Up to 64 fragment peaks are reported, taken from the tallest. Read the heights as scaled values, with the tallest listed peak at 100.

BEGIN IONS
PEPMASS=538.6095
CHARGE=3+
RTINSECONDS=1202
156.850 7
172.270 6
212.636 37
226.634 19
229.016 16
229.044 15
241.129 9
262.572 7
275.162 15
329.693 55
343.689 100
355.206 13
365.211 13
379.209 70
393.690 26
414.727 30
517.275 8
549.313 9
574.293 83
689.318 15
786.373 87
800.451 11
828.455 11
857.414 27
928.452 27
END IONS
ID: TRPPPHAAPDGPTSGR
Estimated confidence: secure
Could also be: none found
Error: -0.2 ppm | Explained intensity: 78% | Bond coverage: 9 of 15 | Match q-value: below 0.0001 | From protein: Apical junction component 1 homolog (AJM1, C9J069) | Precursor neutral mass: 1612.807 Da | Residues whose order the peaks leave open: T1-P3, P12-R16
Fragment assignments:
b4²⁺	226.634
b2-NH3	241.129
b5²⁺	275.162
b6²⁺	343.689
b3	355.206
b7²⁺	379.209
y8²⁺	393.690
b8²⁺	414.727
y5	517.275
b5	549.313
y6	574.293
y7	689.318
y8	786.373
a8	800.451
b8	828.455
y9	857.414
y10	928.452

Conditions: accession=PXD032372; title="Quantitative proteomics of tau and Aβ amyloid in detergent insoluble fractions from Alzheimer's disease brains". The analysed material came from Homo sapiens. Sample conditions: material: frontal cortex; clinical group: Alzheimer's disease. Digestion protease: trypsin. Instrument used: Orbitrap Eclipse. Fragmentation used: HCD.